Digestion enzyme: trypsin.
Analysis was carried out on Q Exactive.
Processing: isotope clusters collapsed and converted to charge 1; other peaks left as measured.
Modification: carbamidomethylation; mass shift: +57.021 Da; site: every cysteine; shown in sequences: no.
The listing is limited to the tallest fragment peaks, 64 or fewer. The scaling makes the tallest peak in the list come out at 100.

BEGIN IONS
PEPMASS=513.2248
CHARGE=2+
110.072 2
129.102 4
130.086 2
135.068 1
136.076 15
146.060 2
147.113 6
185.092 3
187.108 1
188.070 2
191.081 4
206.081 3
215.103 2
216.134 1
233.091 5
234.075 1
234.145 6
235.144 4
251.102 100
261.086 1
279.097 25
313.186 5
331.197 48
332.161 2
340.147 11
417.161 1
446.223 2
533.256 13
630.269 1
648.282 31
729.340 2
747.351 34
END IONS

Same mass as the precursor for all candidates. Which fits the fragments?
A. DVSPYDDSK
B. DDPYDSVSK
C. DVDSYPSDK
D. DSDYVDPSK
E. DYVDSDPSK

Option E, DYVDSDPSK. Per candidate, the matched b and y ions number 3 for A, 2 for B, 4 for C, 4 for D and 8 for E.

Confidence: 99%
Annotation:
y1-H2O	129.102
y1-NH3	130.086
Imm-Y	136.076
y1	147.113
internal-PS	185.092
y4-NH3++	215.103
y2-H2O	216.134
y2	234.145
a2	251.102
b2-H2O	261.086
b2	279.097
y3-H2O	313.186
y3	331.197
internal-VDSD	417.161
y4	446.223
y5	533.256
y6-H2O	630.269
y6	648.282
y7-H2O	729.340
y7	747.351